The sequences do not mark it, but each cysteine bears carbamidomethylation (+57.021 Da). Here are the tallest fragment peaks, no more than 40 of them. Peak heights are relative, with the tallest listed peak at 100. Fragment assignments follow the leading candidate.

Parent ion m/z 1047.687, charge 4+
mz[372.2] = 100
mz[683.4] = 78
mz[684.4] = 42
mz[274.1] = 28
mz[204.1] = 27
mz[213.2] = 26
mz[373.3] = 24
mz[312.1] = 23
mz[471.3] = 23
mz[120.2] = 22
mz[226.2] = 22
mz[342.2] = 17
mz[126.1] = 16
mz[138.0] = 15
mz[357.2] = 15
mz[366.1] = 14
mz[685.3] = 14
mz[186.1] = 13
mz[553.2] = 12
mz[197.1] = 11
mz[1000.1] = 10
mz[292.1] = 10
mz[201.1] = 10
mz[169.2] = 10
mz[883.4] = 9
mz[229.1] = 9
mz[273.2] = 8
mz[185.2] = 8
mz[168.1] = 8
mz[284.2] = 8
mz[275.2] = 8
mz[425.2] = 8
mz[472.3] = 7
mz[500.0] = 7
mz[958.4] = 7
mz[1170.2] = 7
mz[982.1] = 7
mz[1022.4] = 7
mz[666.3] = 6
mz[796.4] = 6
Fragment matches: -
Proposed peptide: not identified
Neutral mass: 4186.719 Da

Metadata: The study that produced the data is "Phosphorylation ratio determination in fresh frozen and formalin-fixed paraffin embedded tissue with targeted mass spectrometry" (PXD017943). This sample is of Homo sapiens origin. Experimental condition: material: fresh frozen brain tissue; clinical group: normal brain. Spectra from Orbitrap Fusion Lumos. Low-resolution MS/MS; allow 0.5 m/z on fragment masses.